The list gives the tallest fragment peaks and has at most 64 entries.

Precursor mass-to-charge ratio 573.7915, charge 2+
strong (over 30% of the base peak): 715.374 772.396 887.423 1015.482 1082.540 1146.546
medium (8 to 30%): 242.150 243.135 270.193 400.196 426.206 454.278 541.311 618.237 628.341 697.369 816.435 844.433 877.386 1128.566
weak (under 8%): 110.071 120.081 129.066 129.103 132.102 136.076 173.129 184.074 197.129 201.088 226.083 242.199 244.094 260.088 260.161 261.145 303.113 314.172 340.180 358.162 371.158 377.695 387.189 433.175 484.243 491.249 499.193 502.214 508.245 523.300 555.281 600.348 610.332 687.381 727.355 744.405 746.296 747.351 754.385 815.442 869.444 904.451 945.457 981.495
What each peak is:
- y1, 132.102
- y2-H2O, 242.150
- a2, 242.199
- y2-NH3, 243.135
- int(DQ), 244.094
- int(SGD), 260.088
- y2, 260.161
- b2, 270.193
- y3-NH3, 358.162
- b8-H2O++, 377.695
- b4, 454.278
- y5-NH3, 502.214
- b10++, 508.245
- b5-H2O, 523.300
- b5, 541.311
- a6, 600.348
- b6-H2O, 610.332
- b6, 628.341
- a7, 687.381
- b7-H2O, 697.369
- b7, 715.374
- a8, 744.405
- b8-H2O, 754.385
- b8, 772.396
- y9, 877.386
- b9, 887.423
- b10, 1015.482
Best match: RLPSSSSGDQL (99%)
PTMs: none
Chemical formula: C46H79N15O19
Matched intensity: 59%
Backbone bonds with an ion: 8 of 10
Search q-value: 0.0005
From protein: Beta-sarcoglycan (SGCB, Q16585)
Position in protein: 267-277
Organism: Homo sapiens
Order taken from the database: R1-L2, P3-S4

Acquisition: Organism(s): Homo sapiens. Sample conditions: material: primary tumor tissue (colon); clinical group: gastrointestinal stromal tumor; extract: HLA class I peptides (W6/32 immunoprecipitation). The workflow contained no protease digestion step. Acquisition was done on Orbitrap Ascend.